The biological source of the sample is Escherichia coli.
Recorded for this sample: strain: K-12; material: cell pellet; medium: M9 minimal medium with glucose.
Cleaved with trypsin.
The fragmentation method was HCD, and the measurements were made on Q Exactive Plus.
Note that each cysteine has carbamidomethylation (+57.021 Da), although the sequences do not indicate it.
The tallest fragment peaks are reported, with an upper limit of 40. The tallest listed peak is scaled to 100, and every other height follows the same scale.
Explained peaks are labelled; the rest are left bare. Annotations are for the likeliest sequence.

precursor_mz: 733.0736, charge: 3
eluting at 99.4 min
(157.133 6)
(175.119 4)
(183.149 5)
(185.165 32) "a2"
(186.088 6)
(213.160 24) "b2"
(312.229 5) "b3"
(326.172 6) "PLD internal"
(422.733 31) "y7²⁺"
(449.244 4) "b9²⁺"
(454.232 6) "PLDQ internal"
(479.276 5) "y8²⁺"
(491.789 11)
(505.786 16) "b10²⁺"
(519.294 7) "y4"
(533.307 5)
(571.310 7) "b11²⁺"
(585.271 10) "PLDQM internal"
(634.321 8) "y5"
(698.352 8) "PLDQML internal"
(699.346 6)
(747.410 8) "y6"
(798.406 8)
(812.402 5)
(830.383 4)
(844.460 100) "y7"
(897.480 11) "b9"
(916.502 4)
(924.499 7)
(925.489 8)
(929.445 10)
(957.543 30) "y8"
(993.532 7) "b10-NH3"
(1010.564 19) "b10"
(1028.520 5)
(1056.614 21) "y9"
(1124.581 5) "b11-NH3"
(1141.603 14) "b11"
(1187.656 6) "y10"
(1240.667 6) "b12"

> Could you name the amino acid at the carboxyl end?
Lysine (K)

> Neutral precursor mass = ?
Neutral mass: 2196.199 Da; formula: (m/z − 1.00728) × 3.

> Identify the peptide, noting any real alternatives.
VLVNDKGGNLMVLPLDQMLK
Probability: 0.99
Not ruled out: none in contention

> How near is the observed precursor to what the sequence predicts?
Calc. m/z 733.0743, error -0.9 ppm.

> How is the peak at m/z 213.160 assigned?
m/z 213.160 represents b2, namely the first 2 residues (VL), charge 1+.